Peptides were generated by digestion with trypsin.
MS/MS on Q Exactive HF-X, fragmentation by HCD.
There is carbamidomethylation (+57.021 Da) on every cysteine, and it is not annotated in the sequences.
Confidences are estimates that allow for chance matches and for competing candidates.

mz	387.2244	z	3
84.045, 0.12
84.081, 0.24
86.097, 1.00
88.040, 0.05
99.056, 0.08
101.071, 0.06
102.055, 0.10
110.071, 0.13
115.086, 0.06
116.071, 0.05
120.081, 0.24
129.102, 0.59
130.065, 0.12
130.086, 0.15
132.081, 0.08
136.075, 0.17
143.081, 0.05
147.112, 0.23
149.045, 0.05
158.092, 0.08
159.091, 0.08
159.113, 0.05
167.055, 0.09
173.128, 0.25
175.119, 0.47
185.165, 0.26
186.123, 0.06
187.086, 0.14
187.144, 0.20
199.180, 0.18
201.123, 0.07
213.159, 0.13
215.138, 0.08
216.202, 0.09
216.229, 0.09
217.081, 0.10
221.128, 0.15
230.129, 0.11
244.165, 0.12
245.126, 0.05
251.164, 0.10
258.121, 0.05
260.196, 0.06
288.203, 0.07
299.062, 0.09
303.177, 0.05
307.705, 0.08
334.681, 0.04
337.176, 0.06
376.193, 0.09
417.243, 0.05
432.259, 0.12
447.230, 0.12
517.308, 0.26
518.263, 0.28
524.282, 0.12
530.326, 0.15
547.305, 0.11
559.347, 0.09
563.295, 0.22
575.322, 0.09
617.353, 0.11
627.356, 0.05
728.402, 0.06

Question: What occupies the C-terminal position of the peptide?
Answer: That is arginine (R).

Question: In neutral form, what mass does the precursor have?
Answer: The expression (m/z − 1.00728) × 3 evaluates to 1158.651 Da.

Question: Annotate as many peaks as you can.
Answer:
ion	m/z
y1 +R	175.119
y3 +NS	376.193
y4 +A	447.230
y5 +A	518.263
y7 +PI	728.402
b4	432.259
y1-17	158.092
y2-17	245.126
a2	129.102
imm K-17	84.081
imm L/I	86.097
imm F	120.081

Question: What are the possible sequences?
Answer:
1. VGKFPIAANSR, confident

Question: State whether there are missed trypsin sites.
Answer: Number missed: 1, directly after K3.